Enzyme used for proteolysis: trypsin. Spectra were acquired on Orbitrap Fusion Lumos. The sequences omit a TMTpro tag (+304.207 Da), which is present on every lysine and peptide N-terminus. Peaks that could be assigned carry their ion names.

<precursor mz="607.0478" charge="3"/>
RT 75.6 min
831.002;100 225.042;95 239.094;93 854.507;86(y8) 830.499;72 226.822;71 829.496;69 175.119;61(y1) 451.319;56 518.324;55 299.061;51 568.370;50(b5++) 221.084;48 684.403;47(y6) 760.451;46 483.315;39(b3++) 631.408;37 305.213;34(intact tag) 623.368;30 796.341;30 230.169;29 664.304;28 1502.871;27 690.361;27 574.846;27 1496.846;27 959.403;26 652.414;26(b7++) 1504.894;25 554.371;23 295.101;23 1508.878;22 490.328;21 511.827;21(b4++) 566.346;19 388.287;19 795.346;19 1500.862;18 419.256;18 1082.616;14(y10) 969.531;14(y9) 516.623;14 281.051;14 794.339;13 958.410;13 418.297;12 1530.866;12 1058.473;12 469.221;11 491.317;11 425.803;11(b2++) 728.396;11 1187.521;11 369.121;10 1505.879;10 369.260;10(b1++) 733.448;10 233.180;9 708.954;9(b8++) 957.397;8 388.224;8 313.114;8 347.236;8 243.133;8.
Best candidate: KIDGIPALLDR
Estimated probability: 99%
Modifications: only the fixed ones; Chemical formula: C70[13C]14H145N17[15N]4O22; Calculated mass: 1818.1224 Da; Error: -0.5 ppm; Share of listed intensity explained: 22%; Bonds covered: 8 of 10; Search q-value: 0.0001; Observed mass: 1818.122 Da; Residues the ladder does not order: P6-A7, L9-D10
Likely interfering peptide: GGVLEVYMGHYMR (3+, m/z 605.98): b2 419.256, y3 469.221, b3 518.324, b4 631.408, b5 760.451, y6 794.339